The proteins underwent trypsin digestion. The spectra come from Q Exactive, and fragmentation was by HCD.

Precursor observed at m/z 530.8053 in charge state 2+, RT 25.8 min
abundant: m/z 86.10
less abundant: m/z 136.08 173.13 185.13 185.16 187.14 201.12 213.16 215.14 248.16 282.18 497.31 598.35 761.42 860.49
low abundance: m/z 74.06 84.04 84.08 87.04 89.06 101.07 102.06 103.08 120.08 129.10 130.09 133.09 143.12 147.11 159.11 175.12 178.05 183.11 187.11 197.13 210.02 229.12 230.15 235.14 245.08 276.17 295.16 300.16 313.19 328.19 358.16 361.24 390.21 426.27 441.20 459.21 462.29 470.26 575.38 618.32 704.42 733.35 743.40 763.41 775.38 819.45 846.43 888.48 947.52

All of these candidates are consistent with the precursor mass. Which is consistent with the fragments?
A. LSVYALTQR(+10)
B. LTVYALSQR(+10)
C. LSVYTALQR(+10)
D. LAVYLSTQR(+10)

Chosen: C (LSVYTALQR(+10)).

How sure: 99%
Peak annotations:
| m/z | ion |
|---|---|
| 74.06 | immonium T |
| 84.04 | immonium Q-17 |
| 86.10 | immonium L/I |
| 101.07 | immonium Q |
| 136.08 | immonium Y |
| 159.11 | internal SV-28 |
| 173.13 | a(2) |
| 183.11 | b(2)-18 |
| 185.13 | y(1) |
| 187.11 | internal SV |
| 201.12 | b(2) |
| 282.18 | b(3)-18 |
| 313.19 | y(2) |
| 426.27 | y(3) |
| 497.31 | y(4) |
| 598.35 | y(5) |
| 743.40 | y(6)-18 |
| 761.42 | y(6) |
| 860.49 | y(7) |
| 947.52 | y(8) |